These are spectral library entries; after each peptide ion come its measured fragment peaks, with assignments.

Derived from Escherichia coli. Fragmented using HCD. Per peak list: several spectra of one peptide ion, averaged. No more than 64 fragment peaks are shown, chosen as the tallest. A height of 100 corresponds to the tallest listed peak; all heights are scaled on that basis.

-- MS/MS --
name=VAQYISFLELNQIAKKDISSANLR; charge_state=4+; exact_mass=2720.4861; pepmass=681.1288
|MZ|height|assignment|
|:---|:---|:---|
|143.118|59|a2|
|159.092|45||
|171.113|48|b2|
|173.129|38|IS-CO internal|
|175.119|39|y1|
|185.165|82||
|187.144|27||
|200.103|42|AQ internal|
|200.140|29|AK internal|
|201.124|27|IS internal|
|202.083|24||
|207.113|49|SF-CO internal|
|211.144|21||
|213.160|33||
|215.139|26||
|233.129|43||
|235.108|33|SF internal|
|247.107|18||
|249.160|57||
|256.166|48||
|261.124|31||
|264.135|27|QY-CO internal|
|284.187|27||
|292.130|29|QY internal|
|299.172|65|b3|
|331.198|100||
|363.167|21|AQY internal|
|389.182|59||
|424.218|22||
|444.283|23||
|477.235|19|SFLE internal|
|525.762|38||
|560.318|20|y5|
|575.296|75||
|624.831|61||
|647.349|53|y6|
|658.393|20|y12++|
|660.358|42||
|684.353|21||
|717.870|54||
|760.435|42|y7|
|779.441|54|y14++|
|807.428|81||
|821.406|23||
|825.427|19||
|835.983|61|y15++|
|875.458|65|y8|
|882.440|25||
|892.001|21||
|892.466|32||
|900.506|88|y16++|
|920.518|24||
|957.047|72|y17++|
|1003.558|42|y9|
|1030.591|31|y18++|
|1031.080|35|y18++ isotope|
|1034.555|47||
|1050.516|42||
|1065.582|21|y19-NH3++|
|1074.097|97|y19++|
|1105.592|43||
|1131.654|37|y10|
|1149.583|40||
|1202.690|44|y11|
Conf.: very high

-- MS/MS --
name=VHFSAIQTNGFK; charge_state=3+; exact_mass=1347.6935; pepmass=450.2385
|MZ|height|assignment|
|:---|:---|:---|
|101.071|27|Imm-Q|
|110.072|30|Imm-H|
|116.071|14||
|120.081|31|Imm-F|
|124.560|9||
|124.579|7||
|124.587|8||
|124.604|7||
|124.612|7||
|125.071|9||
|129.102|20|y1-H2O|
|130.086|12|y1-NH3|
|133.043|58||
|136.076|27||
|143.081|25||
|147.113|23|y1|
|157.133|8||
|161.092|43||
|166.061|15||
|171.076|100||
|175.119|14||
|188.103|9||
|189.087|100||
|209.139|7|a2|
|216.080|11||
|217.064|14||
|220.108|16||
|234.090|18||
|237.134|58|b2|
|240.098|87||
|256.092|13||
|258.108|36||
|262.084|24||
|273.119|10|TNG internal|
|283.144|8||
|285.134|12||
|294.181|9|y2|
|297.121|11||
|301.776|6||
|303.112|8||
|314.134|6||
|323.135|7||
|331.107|45||
|341.145|24||
|349.117|10||
|351.202|18|y3|
|359.155|47||
|384.151|15||
|384.202|25|b3|
|443.204|10|HFSA internal|
|448.219|8|y4-NH3|
|453.224|13|b4-H2O|
|465.245|14|y4|
|471.235|11|b4|
|514.277|12|a5|
|524.261|42|b5-H2O|
|542.272|49|b5|
|566.293|38|y5|
|589.310|9||
|655.356|11|b6|
|659.314|13||
|676.340|10|y6-H2O|
|677.325|32|y6-NH3|
|694.351|18|y6|
Conf.: very high

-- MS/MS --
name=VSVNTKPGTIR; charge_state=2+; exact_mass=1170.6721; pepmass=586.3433
|MZ|height|assignment|
|:---|:---|:---|
|84.045|9||
|84.081|39|Imm-K-NH3|
|86.096|44|Imm-L/I|
|101.071|10||
|102.055|7||
|110.071|57||
|112.087|8|Imm-R-NH3|
|115.087|7||
|120.081|6||
|129.102|100||
|130.086|19||
|136.076|14||
|143.118|8||
|147.113|36||
|158.092|7|y1-NH3|
|159.113|17|a2|
|169.097|8|b2-H2O|
|169.134|8||
|175.119|50|y1|
|181.109|12||
|185.165|7||
|187.108|36|b2|
|197.128|15||
|200.139|13||
|201.124|6||
|204.135|7||
|209.104|29||
|214.119|7||
|215.139|9||
|216.098|8||
|228.135|7||
|230.150|10||
|243.134|10||
|244.165|24||
|245.077|13||
|246.181|8||
|268.165|15|b3-H2O|
|271.140|10||
|274.187|8||
|283.142|6||
|288.203|24|y2|
|298.140|7||
|315.167|8|VNT internal|
|315.203|9||
|326.181|7||
|358.209|17||
|362.163|15||
|369.176|6||
|374.119|20||
|399.235|10||
|400.230|6||
|443.767|16||
|444.261|6||
|474.273|8||
|493.294|21|y9++|
|536.809|29|y10++|
|543.325|80|y5|
|568.327|8||
|577.339|9|parent-H2O++|
|577.830|8|parent-NH3++|
|670.390|16||
|671.418|18|y6|
|772.469|16|y7|
|886.514|21|y8|
Conf.: very high